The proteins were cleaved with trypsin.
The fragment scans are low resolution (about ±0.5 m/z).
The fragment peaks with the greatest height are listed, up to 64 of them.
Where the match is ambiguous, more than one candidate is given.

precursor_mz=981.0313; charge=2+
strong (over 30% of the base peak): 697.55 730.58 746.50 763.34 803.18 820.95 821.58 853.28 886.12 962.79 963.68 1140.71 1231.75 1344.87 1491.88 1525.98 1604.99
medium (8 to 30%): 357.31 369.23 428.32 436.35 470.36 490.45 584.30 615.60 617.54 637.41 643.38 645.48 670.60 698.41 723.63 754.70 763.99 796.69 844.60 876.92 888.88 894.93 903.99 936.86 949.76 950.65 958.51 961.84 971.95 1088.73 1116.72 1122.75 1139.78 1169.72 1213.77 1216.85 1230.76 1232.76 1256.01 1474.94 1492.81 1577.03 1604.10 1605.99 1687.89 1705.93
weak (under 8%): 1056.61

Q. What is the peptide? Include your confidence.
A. ALK[Label:13C(6)15N(2)]DNGVDR[Label:13C(6)15N(4)]EDLFITTK[Label:13C(6)15N(2)] (99%)

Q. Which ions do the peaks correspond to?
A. 357.31 = y3; 436.35 = b4; 470.36 = y4; 617.54 = y5; 730.58 = y6; 746.50 = b13^2+; 754.70 = y13-18^2+; 763.34 = y13^2+; 803.18 = b14^2+; 820.95 = y14^2+; 821.58 = b8; 1088.73 = a10; 1116.72 = b10; 1122.75 = y9-18; 1140.71 = y9; 1213.77 = b11-18; 1231.75 = b11; 1232.76 = b11 iso1; 1344.87 = b12; 1474.94 = b13-17; 1491.88 = b13; 1492.81 = b13 iso1; 1525.98 = y13; 1604.99 = b14; 1605.99 = b14 iso1; 1705.93 = b15

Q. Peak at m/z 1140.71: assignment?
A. m/z 1140.71 corresponds to y9, i.e. the last 9 residues (REDLFITTK), charge 1+.

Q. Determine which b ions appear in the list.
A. b4, b8, b10, b11, b12, b13, b14 and b15.

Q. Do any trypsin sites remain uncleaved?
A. Missed cleavages: none.